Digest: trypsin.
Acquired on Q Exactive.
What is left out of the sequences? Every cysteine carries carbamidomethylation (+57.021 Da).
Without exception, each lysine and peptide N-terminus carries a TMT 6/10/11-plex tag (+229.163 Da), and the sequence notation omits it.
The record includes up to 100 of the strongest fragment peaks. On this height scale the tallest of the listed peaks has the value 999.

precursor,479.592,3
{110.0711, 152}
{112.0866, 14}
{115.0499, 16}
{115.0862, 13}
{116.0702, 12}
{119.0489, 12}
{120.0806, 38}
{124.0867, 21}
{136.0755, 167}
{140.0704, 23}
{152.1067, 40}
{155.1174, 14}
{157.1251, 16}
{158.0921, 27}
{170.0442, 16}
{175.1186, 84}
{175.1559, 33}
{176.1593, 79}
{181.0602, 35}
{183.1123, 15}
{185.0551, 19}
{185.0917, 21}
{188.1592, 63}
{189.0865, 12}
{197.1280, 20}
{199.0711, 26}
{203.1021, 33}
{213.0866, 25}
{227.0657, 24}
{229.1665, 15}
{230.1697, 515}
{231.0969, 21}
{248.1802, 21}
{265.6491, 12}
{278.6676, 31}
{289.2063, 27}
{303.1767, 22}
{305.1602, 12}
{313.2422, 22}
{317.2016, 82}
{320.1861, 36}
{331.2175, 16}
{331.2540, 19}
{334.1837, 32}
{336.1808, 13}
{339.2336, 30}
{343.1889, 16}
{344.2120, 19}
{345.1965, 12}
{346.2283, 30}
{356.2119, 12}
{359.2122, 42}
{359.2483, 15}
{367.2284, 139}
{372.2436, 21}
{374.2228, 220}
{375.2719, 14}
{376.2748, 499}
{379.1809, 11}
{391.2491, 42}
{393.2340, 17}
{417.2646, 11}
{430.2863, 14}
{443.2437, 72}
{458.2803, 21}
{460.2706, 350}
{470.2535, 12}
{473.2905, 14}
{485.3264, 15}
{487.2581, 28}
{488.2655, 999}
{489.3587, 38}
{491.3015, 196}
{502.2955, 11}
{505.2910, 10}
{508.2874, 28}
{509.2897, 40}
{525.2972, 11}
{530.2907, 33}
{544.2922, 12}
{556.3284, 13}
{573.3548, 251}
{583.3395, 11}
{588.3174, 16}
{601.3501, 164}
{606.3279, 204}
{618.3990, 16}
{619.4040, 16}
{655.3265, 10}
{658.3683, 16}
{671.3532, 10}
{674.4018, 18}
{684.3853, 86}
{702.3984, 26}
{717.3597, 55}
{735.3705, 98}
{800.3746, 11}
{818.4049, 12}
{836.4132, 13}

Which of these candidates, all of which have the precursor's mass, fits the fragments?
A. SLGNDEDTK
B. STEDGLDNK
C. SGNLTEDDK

Option C: SGNLTEDDK. Matched b and y ion counts: 5 for A, 3 for B and 10 for C.

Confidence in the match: 0.99
Fragment annotation: 203.1021 = TE-CO internal | 213.0866 = TE-H2O internal | 230.1697 = intact tag | 231.0969 = TE internal | 289.2063 = a1+ | 317.2016 = b1+ | 346.2283 = a2+ | 356.2119 = b2-H2O+ | 359.2483 = y1-NH3+ | 374.2228 = b2+ | 376.2748 = y1+ | 460.2706 = a3+ | 470.2535 = b3-H2O+ | 473.2905 = y2-H2O+ | 488.2655 = b3+ | 491.3015 = y2+ | 573.3548 = a4+ | 583.3395 = b4-H2O+ | 588.3174 = y3-H2O+ | 601.3501 = b4+ | 606.3279 = y3+ | 674.4018 = a5+ | 684.3853 = b5-H2O+ | 702.3984 = b5+ | 717.3597 = y4-H2O+ | 735.3705 = y4+ | 818.4049 = y5-H2O+ | 836.4132 = y5+